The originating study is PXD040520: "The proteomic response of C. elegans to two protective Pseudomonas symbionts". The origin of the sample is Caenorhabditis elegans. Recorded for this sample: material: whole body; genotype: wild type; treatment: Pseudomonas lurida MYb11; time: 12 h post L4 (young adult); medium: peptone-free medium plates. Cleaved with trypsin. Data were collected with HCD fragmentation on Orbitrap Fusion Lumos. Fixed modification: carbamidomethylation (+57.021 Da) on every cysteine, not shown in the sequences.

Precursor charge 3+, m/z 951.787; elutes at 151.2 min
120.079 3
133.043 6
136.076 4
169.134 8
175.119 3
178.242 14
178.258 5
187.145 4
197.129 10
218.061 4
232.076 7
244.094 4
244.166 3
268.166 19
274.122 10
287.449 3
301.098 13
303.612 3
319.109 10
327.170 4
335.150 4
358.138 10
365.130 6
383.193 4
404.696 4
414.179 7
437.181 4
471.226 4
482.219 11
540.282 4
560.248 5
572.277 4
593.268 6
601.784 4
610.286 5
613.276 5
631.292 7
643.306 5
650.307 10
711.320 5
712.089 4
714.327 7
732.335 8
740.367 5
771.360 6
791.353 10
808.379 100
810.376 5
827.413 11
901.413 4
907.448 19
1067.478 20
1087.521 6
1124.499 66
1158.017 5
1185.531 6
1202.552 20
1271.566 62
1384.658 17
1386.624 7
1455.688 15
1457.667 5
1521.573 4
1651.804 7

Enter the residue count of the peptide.
A total of 25 residues.

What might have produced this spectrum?
CASIQATLNQDPVAIFGCVPTQFCR (99%)

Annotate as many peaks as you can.
175.119 is y1, 335.150 is y2, 482.219 is y3, 711.320 is y5, 808.379 is y6, 404.696 is y6^2, 907.448 is y7, 1067.478 is y8, 1124.499 is y9, 1271.566 is y10, 1384.658 is y11, 1455.688 is y12, 1651.804 is y14, 232.076 is b2, 319.109 is b3, 560.248 is b5, 631.292 is b6, 732.335 is b7, 1087.521 is b10, 1202.552 is b11, 791.353 is y6-NH3, 301.098 is b3-H2O, 414.179 is b4-H2O, 613.276 is b6-H2O, 714.327 is b7-H2O, 827.413 is b8-H2O, 1185.531 is b11-NH3, 133.043 is a1, 169.134 is internal-PV-CO, 197.129 is internal-PV, 218.061 is internal-GC, 244.094 is internal-QD, 268.166 is internal-PVA, 358.138 is internal-NQD, 365.130 is internal-FGC, 383.193 is internal-DPVA, 120.079 is Imm-F